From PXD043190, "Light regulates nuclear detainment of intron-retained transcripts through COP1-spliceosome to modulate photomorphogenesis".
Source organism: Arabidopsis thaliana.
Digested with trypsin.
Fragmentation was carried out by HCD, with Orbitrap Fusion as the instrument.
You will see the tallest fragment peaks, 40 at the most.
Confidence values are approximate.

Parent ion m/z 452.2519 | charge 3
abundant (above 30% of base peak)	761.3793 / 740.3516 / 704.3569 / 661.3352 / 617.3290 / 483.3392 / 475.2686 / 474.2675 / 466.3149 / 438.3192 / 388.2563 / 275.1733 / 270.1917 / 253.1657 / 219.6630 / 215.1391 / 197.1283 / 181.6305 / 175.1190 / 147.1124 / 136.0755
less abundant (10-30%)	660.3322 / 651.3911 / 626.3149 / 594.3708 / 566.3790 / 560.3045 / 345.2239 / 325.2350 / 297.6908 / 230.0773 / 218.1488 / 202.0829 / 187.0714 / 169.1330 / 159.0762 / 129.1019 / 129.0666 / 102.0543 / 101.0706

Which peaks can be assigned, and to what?
b4	466.31
y7	617.33
y3	275.17
a4	438.32
b2-NH3	253.17
y9	761.38
y4	388.26
y1	147.11
PV internal	197.13
y8	704.36
b3-H2O^2	175.12
b2	270.19
y1-H2O	129.10
PV-CO internal	169.13
y6	560.30
GGD internal	230.08
Q immonium	101.07
a5	566.38
b6	651.39
b5	594.37
b5^2	297.69
y2	218.15
GA internal	129.07
GSG internal	202.08

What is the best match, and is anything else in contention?
LRPVQGSGGDIGAK - 99%

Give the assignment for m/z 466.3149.
m/z 466.3149: b4, the first 4 residues (LRPV), charge 1+.

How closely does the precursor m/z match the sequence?
Taking 452.2528 as the calculated m/z, the error equals -1.9 ppm.

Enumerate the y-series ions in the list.
y1, y2, y3, y4, y6, y7, y8 and y9.

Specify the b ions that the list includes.
b2, b4, b5 and b6.